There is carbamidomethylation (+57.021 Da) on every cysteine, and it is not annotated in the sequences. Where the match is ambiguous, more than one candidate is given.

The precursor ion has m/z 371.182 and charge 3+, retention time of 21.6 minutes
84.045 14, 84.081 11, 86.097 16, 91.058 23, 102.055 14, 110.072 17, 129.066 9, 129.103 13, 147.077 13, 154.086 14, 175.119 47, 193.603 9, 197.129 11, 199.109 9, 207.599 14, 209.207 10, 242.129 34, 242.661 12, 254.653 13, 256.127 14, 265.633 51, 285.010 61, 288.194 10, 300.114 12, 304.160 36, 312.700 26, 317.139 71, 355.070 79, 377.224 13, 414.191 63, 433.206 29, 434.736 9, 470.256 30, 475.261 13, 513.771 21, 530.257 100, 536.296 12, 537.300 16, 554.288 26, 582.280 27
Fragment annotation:
mz,ion
175.119,y(1)
304.160,y(2)
433.206,y(3)
530.257,y(4)
265.633,y(4)²⁺
317.139,b(2)
414.191,b(3)
207.599,b(3)²⁺
256.127,b(4)²⁺
582.280,b(5)
300.114,b(2)-NH3
554.288,a(5)
84.045,Imm-E-H2O
102.055,Imm-E
Interpretation: CRPPAPEER
Reliability: confident
Calculated monoisotopic mass: 1110.5240 Da
Matched intensity: 51%
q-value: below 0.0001
From protein: Phosphohexomutase (RAM_08095, A0A9R0U6Y3)
Protein positions: 335-343
Protein's organism: Amycolatopsis mediterranei

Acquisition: The material is from Amycolatopsis mediterranei S699. Sample details: material: cells. Digested with trypsin. Instrument: Q Exactive.